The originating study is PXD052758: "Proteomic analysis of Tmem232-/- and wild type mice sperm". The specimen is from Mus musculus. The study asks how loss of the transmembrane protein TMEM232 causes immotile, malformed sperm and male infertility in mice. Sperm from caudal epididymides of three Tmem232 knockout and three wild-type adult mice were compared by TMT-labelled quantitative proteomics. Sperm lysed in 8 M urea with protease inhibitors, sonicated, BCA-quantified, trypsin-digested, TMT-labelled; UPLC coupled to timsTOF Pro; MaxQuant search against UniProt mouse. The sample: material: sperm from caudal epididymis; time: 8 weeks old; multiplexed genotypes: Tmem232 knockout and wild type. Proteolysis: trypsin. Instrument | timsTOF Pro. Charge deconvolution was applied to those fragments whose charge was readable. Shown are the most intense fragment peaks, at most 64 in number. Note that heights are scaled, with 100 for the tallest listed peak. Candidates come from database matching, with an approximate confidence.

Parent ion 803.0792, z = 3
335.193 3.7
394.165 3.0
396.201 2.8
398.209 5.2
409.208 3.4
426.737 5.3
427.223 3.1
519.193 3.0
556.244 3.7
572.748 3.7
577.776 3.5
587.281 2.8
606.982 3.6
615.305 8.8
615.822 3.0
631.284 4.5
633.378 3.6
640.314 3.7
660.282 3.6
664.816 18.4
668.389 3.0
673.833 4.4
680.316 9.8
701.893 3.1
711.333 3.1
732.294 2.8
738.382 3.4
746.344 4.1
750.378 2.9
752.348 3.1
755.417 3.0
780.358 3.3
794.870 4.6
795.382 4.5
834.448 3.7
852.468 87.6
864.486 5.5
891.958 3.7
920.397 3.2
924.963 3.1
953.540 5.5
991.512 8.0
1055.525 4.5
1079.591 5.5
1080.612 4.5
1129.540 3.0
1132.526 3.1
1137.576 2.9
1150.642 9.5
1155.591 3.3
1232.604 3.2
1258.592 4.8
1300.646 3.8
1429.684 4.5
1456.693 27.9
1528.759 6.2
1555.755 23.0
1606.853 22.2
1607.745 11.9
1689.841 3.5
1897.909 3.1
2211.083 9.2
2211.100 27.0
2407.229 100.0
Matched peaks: 668.389: y(6), 755.417: y(7) +S, 852.468: y(8) +P, 426.737: y(8)(2+), 1079.591: y(10) +QV, 1150.642: y(11) +A, 1689.841: y(15), 1055.525: y(18)(2+) +EYK, 2211.100: y(19) +T, 1155.591: y(20)(2+) +V, 427.223: b(4), 572.748: b(9)(2+), 664.816: b(11)(2+) +LA, 1456.693: b(12) +Q, 1555.755: b(13) +V, 738.382: y(7)-NH3, 834.448: y(8)-H2O, 409.208: b(4)-H2O, 2407.229: precursor
Best match: PVTEYKEC[Carbamidomethyl]HLAQVPSHAVVSR (0.99)
Modifications: carbamidomethylation on C8
Elemental formula: C105H167N31O32S
Calculated monoisotopic mass: 2406.2114 Da
Precursor mass error: +1.8 ppm
Share of listed intensity explained: 61%
Organism: Mus musculus
Stretches of unproven order: Y5-K6, E7-H9, H16-R21